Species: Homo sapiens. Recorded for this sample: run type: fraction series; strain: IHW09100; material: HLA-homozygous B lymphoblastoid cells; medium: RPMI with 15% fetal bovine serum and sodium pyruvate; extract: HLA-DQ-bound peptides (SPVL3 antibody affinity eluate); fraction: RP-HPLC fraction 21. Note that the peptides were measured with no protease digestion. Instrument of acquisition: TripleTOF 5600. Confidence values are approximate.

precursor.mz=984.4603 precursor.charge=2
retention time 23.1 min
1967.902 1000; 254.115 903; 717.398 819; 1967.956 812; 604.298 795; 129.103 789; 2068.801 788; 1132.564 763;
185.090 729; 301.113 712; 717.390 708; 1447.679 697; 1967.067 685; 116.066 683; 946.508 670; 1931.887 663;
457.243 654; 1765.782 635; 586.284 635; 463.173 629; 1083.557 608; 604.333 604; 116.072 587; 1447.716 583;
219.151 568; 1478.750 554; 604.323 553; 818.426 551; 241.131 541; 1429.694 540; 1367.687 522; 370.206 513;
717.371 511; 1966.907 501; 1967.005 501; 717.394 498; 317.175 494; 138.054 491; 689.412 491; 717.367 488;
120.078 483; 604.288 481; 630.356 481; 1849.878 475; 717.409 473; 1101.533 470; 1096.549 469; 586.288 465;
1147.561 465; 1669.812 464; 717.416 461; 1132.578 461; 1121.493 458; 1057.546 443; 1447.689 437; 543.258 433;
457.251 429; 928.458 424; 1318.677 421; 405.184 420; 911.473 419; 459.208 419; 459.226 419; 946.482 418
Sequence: SPSGKFITQWGEESSGSSP
Match confidence: confident
Competing matches: none in contention
Mods: none | Molecular formula: C85H126N22O32 | Bonds covered: 11 of 18 | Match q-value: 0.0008 | From protein: Peptidyl-glycine alpha-amidating monooxygenase (PAM, P19021) | Location: 660-678 | Protein's organism: Homo sapiens | Observed mass: 1966.906 Da
Explained peaks: [(116.072, "y(1)"), (120.078, "immonium F"), (185.090, "b(2)"), (254.115, "b(3)-18"), (370.206, "int(PSGK)"), (457.243, "b(5)"), (586.288, "b(6)-18"), (604.298, "b(6)"), (630.356, "int(PSGKFI)"), (717.394, "b(7)"), (818.426, "b(8)"), (928.458, "b(9)-18"), (946.508, "b(9)"), (1132.578, "b(10)"), (1318.677, "b(12)"), (1429.694, "b(13)-18"), (1447.689, "b(13)"), (1765.782, "b(17)"), (1967.902, "precursor")]